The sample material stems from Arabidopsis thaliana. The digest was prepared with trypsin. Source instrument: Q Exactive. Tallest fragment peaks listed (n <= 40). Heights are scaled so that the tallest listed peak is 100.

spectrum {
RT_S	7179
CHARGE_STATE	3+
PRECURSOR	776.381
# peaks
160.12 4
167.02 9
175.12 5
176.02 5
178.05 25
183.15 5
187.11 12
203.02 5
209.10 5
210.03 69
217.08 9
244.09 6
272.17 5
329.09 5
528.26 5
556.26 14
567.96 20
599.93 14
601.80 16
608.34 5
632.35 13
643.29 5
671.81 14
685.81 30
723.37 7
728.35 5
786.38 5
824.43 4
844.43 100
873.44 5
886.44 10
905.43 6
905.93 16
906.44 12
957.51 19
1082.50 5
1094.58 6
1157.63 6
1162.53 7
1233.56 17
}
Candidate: [-17.0265]-QGC[+57.0215]KVSLYQDAHIPDNFVPR [0.99]
Modified residues: cyclisation to pyroglutamate on the N-terminus and carbamidomethylation on C3; Matched intensity: 50%; Cleavages seen: 11 of 19
What each peak is: 175.12 -> y1, 187.11 -> int(VS), 209.10 -> int(AH), 244.09 -> int(QD), 272.17 -> y2, 329.09 -> b3, 528.26 -> a5, 556.26 -> b5, 632.35 -> y5, 643.29 -> b6, 685.81 -> b12++, 786.38 -> y13++, 844.43 -> y7, 886.44 -> y15++, 957.51 -> y8, 1094.58 -> y9, 1162.53 -> b10, 1233.56 -> b11